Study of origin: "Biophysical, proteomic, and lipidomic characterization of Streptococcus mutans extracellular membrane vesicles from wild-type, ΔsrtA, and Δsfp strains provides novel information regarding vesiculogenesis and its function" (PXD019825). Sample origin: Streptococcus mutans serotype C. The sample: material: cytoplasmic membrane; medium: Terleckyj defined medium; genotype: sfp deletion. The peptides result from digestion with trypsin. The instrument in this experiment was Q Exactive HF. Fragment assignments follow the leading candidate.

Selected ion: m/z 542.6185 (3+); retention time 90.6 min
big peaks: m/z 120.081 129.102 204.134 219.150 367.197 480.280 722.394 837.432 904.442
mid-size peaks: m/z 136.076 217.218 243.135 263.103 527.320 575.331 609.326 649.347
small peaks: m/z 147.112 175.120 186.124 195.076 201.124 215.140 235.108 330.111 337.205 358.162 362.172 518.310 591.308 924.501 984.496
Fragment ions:
mz,ion
120.081,immonium F
129.102,y1-H2O
136.076,immonium Y
147.112,y1
186.124,y2-H2O
204.134,y2
215.140,int(LE-CO)
235.108,int(DF-CO)
243.135,int(LE)
263.103,int(DF)
358.162,int(DLE)
367.197,y3
480.280,y4
527.320,b5
591.308,y5-H2O
609.326,y5
837.432,y7
904.442,b8
Putative peptide: KLGIDFDDLELYGK [99%]
Elemental formula: C75H116N16O24; Monoisotopic mass: 1624.8348 Da; Precursor mass error: -0.7 ppm; Taxon: Streptococcus mutans